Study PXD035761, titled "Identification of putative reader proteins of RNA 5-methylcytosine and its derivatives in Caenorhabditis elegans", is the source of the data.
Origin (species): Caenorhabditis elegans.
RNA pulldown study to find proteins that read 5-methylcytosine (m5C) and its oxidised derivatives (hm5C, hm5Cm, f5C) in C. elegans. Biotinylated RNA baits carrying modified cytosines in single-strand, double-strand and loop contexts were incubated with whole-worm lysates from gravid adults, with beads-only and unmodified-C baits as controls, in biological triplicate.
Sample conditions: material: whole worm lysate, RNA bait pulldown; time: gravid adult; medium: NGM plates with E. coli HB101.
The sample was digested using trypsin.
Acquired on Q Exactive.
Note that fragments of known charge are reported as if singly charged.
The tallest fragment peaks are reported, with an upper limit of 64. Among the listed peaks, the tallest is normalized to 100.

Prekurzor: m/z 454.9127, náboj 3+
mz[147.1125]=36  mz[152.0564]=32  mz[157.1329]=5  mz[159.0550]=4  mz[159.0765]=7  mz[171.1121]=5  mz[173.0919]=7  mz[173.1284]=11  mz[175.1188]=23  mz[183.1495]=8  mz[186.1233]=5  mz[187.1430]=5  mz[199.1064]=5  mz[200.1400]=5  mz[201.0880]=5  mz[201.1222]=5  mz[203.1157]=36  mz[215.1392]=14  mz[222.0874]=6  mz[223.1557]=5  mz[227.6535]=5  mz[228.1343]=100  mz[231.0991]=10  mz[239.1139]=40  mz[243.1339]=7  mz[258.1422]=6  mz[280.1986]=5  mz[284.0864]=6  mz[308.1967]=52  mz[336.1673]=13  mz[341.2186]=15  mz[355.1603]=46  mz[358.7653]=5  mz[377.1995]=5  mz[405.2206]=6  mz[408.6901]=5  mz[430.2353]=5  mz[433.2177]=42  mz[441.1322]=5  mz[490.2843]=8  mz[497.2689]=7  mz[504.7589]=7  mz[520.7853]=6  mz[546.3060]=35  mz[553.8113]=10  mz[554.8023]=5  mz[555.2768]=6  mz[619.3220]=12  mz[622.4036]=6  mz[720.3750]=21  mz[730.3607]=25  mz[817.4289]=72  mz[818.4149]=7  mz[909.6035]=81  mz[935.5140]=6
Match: THPPIPTEITEK
Probability correct: 99%
PTMs: none | Chemical formula: C61H99N15O20 | Precursor mass error: -2.1 ppm | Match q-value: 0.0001 | Protein's organism: Caenorhabditis elegans | Measured neutral mass: 1361.716 Da
Labelled peaks: [(147.11, "y1+"), (239.11, "b2+"), (258.14, "y2-H2O+"), (308.20, "internal PPI"), (336.17, "b3+"), (377.20, "y3+"), (405.22, "a4+"), (433.22, "b4+"), (490.28, "y4+"), (546.31, "b5+"), (553.81, "y10-H2O++"), (619.32, "y5+"), (720.38, "y6+"), (817.43, "y7+")]